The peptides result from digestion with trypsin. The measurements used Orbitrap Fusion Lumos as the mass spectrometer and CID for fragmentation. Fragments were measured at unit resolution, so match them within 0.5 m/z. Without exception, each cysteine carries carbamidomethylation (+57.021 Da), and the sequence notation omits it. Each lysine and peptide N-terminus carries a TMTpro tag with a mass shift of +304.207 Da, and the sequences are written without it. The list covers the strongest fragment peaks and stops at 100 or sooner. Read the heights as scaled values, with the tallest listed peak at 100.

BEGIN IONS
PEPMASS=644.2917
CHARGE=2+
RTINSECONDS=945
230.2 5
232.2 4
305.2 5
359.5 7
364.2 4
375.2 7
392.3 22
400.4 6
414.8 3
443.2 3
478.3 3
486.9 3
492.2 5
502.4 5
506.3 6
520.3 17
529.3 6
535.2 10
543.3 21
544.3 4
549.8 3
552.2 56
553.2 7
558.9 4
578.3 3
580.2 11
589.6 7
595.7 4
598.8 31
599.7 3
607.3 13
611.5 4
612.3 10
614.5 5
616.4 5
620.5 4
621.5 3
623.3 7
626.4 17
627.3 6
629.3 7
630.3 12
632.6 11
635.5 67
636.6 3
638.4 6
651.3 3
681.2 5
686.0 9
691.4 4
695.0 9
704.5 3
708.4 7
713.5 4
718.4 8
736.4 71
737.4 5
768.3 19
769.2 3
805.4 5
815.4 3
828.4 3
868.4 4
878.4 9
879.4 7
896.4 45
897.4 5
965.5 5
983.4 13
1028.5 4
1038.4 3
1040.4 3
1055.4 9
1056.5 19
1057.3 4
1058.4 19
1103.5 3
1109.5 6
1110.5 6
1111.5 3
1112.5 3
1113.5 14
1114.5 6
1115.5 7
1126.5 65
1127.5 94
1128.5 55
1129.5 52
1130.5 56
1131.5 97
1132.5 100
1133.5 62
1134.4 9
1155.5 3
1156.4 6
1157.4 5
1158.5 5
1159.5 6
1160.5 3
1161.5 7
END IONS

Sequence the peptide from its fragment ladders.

The precursor at m/z 644.2917, charge 2+, has a neutral mass of 1286.569 Da.

Stepping through the y ions from the C-terminus, beginning from water plus a proton (19.018):
y2 232.2: +213.2 = a gap consistent with G + R, or N + V
y4 552.2: +320.0 = a mass that would fit C(+57.02) + C(+57.02)
y5 681.2: +129.0 = E
y6 768.3: +87.1 = S
Remaining mass between the last y ion and MH+: 519.3 = a gap consistent with N + T, or Q + S, after taking off the terminal +304.21

The b-ion series, read from the N-terminus, with a start of 1.007 (one proton):
b2 520.3: +519.3 = a gap consistent with N + T, or Q + S, after taking off the terminal +304.21
b3 607.3: +87.0 = S
b4 736.4: +129.1 = E
b6 1056.5: +320.1 = a mass that would fit C(+57.02) + C(+57.02)
b7 1113.5: +57.0 = G
Remaining mass between the last b ion and MH+ - H2O: 156.1 = R

Putting the steps together: <gap 519.3>SE<gap 320.1>GR. This is not a full sequence.

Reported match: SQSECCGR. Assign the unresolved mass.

Gap 519.3 -> [+304.2071]-SQ (519.298)
Gap 320.1 -> C[+57.0215]C[+57.0215] (320.061)
Its calculated mass is 1286.567 Da, and the precursor gives 1286.569.

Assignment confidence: 0.99
Interpreted peaks: 232.2 = y2+ | 552.2 = y4+ | 681.2 = y5+ | 768.3 = y6+ | 520.3 = b2+ | 607.3 = b3+ | 736.4 = b4+ | 1056.5 = b6+ | 1113.5 = b7+ | 375.2 = y3-NH3+ | 535.2 = y4-NH3+ | 502.4 = b2-H2O+ | 718.4 = b4-H2O+ | 878.4 = b5-H2O+ | 1038.4 = b6-H2O+ | 364.2 = a1+ | 708.4 = a4+ | 868.4 = a5+ | 1028.5 = a6+ | 392.3 = b1+ or y3+ | 896.4 = y7+ or b5+ | 635.5 = parent-H2O++ | 553.2 = y4+ iso1 | 737.4 = b4+ iso1 | 769.2 = y6+ iso1 | 1057.3 = b6+ iso1 | 1114.5 = b7+ iso1